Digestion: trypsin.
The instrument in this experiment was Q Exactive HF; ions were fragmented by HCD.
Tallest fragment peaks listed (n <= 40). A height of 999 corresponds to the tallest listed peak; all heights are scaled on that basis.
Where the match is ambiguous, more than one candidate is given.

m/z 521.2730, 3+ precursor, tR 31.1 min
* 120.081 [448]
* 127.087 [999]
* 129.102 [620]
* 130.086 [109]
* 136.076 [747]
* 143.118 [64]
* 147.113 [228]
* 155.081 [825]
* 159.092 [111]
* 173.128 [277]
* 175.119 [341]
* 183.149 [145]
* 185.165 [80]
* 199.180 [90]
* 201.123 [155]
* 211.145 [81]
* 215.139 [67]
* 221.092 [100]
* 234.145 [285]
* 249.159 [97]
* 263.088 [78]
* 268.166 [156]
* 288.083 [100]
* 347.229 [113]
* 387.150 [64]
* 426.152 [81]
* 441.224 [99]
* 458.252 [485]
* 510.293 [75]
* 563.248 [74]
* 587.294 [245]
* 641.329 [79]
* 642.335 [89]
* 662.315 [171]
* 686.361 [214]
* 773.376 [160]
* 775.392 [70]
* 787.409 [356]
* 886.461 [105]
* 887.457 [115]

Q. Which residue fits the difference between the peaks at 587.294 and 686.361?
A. For a gap of 99.067, the match is valine (V), with residue mass 99.068.

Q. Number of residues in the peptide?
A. The peptide is 13 residues long.

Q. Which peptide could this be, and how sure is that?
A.
1. FKDGDVITVEPWR (prob. 99%)

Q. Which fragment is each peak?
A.
175.119: y1
458.252: y3
587.294: y4
686.361: y5
787.409: y6
563.248: b5
662.315: b6
775.392: b7
441.224: y3-NH3
288.083: int. DGD
387.150: int. DGDV
120.081: imm. F
159.092: imm. W
Apparently also in the isolation window: GPLMMYISK (2+, m/z 520.27): y1 147.113, b2 155.081, y2 234.145, b3 268.166, y3 347.229, y4 510.293, y5 641.329